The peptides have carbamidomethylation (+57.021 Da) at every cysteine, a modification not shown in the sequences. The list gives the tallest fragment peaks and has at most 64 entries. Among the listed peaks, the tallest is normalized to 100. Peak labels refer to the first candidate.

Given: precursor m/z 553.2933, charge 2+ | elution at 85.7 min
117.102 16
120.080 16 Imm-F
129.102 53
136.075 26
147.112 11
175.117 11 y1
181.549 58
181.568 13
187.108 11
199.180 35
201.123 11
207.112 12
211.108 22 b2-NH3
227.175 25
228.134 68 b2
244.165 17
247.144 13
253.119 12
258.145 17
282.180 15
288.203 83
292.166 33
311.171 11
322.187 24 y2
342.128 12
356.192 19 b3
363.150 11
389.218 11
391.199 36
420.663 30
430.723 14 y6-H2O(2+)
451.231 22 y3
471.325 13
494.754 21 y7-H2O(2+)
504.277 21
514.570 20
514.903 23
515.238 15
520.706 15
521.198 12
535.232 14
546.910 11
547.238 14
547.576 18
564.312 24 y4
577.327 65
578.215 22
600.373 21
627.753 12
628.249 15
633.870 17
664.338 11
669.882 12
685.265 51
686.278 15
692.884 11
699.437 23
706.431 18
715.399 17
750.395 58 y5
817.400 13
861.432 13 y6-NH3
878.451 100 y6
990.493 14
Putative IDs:
* VQQWLEFR, 99%
Elemental formula: C52H76N14O13 | Calculated mass: 1104.5716 Da | Precursor mass error: +0.4 ppm | Protein match: Eukaryotic translation elongation factor 1 epsilon-1 (Eef1e1, Q9D1M4) | Residues: 71-78 | Protein's organism: Mus musculus | Order taken from the database: V1-Q2

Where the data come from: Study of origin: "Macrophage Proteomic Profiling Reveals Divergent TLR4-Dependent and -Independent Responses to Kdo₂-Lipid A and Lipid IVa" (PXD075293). Source species: Mus musculus. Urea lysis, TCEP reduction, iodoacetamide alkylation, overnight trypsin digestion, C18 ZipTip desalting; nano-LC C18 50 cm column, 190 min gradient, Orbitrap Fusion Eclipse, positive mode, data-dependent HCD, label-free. Sample conditions: strain: immortalized bone-marrow-derived macrophages (iBMDM); material: cells; genotype: wild type; treatment: Pam3CSK4 priming then transfected Kdo2-lipid A (double stimulation); time: 6 h priming then 24 h transfection. Cleaved with trypsin. The spectra were recorded with HCD fragmentation.